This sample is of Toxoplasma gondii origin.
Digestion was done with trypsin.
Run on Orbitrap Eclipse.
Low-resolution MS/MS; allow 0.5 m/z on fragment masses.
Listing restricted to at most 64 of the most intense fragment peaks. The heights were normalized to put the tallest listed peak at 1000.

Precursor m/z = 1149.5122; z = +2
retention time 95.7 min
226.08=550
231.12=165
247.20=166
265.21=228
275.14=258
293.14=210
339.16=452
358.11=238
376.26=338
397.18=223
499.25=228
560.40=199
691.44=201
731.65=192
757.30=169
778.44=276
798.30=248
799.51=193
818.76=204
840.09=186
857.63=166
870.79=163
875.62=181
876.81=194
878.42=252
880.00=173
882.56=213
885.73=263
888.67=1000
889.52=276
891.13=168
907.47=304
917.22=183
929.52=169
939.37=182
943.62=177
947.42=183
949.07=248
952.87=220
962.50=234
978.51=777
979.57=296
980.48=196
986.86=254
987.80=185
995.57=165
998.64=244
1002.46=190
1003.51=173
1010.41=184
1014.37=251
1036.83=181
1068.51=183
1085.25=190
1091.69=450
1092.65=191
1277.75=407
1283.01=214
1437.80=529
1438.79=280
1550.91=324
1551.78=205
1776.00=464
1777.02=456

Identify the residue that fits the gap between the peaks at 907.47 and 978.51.
With a residue mass of 71.04, alanine (A) matches the gap of 71.04.

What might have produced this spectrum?
EYTEPQLC(cam)WIAESMYSYK
Posterior probability: 99%
Close rivals: nothing close

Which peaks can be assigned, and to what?
y_4 = 560.40, y_5 = 691.44, y_6 = 778.44, y_7 = 907.47, y_8 = 978.51, y_9 = 1091.69, y_10 = 1277.75, y_11 = 1437.80, y_12 = 1550.91, y_13 2+ = 840.09, y_14 = 1776.00, y_14 2+ = 888.67, y_17 2+ = 1085.25, b_2 = 293.14, b_3-H2O = 376.26, a_2 = 265.21, y_8 isotope = 979.57, y_9 isotope = 1092.65, y_11 isotope = 1438.79, y_12 isotope = 1551.78, y_14 isotope = 1777.02

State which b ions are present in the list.
b2.

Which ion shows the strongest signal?
Identity of m/z 888.67: y_14 2+ - the last 14 residues (PQLCWIAESMYSYK), charge 2+.

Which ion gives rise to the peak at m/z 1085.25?
That peak, m/z 1085.25, is y_17 2+: the last 17 residues (YTEPQLCWIAESMYSYK), charge 2+.